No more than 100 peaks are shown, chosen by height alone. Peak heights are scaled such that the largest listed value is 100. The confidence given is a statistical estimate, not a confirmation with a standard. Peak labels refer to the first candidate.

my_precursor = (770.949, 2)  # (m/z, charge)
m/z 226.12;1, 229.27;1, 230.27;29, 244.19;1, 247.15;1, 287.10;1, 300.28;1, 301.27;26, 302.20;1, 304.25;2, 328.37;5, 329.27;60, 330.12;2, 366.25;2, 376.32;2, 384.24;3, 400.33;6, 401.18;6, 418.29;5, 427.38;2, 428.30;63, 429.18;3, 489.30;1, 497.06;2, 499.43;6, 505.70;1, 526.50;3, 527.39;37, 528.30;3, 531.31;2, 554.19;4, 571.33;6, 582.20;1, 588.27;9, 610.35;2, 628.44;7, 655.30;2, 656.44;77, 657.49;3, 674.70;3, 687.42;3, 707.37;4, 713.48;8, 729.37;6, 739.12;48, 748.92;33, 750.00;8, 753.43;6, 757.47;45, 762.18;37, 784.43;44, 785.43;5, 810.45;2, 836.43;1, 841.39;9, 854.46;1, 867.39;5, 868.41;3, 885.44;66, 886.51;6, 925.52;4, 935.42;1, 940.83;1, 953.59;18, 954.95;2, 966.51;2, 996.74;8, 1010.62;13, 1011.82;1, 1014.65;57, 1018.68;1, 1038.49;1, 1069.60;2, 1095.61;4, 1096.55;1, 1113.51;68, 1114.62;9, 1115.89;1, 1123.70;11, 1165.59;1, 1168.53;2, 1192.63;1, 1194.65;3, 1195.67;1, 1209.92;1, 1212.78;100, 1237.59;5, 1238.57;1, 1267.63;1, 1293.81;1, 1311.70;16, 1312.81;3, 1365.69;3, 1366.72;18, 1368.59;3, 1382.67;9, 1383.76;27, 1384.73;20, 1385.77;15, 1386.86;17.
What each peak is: y3 +NER = 418.29 | y4 +L = 531.31 | y5 +G = 588.27 | y6 +V = 687.42 | y7 +P = 784.43 | y8 +T = 885.44 | y9 +E = 1014.65 | y10 +V = 1113.51 | y11 +V = 1212.78 | b1 +[+229.1629]-V = 329.27 | b2 +V = 428.30 | b3 +V = 527.39 | b4 +E = 656.44 | b5 +T = 757.47 | b7 +PV = 953.59 | b8 +G = 1010.62 | b9 +L = 1123.70 | b10 +N = 1237.59 | b11 +E = 1366.72 | y5-17 = 571.33 | y8-18 = 867.39 | y10-18 = 1095.61 | y11-18 = 1194.65 | a1 = 301.27 | a2 = 400.33 | a3 = 499.43 | a4 = 628.44 | a7 = 925.52 | parent-18(2+) = 762.18 | b2 13C = 429.18 | b3 13C = 528.30 | b4 13C = 657.49 | y7 13C = 785.43 | y8 13C = 886.51 | y10 13C = 1114.62 | b10 13C = 1238.57
Peptide: [+229.1629]-VVVETPVGLNER
Confidence: 99%
Molecular formula: C65[13C]4H118N17[15N]O21
Monoisotopic mass: 1539.8823 Da
Share of listed intensity explained: 71%
Backbone bonds with an ion: 11 of 11
Protein match: Chaperone protein DnaJ (dnaJ, P08622)
Measured neutral mass: 1539.883 Da
Order not shown by the fragments: none

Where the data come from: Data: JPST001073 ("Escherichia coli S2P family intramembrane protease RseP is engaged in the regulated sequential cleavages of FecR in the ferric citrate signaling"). Organism(s): Escherichia coli. Digest: trypsin. Fragment masses are of low resolution, good to about 0.5 m/z.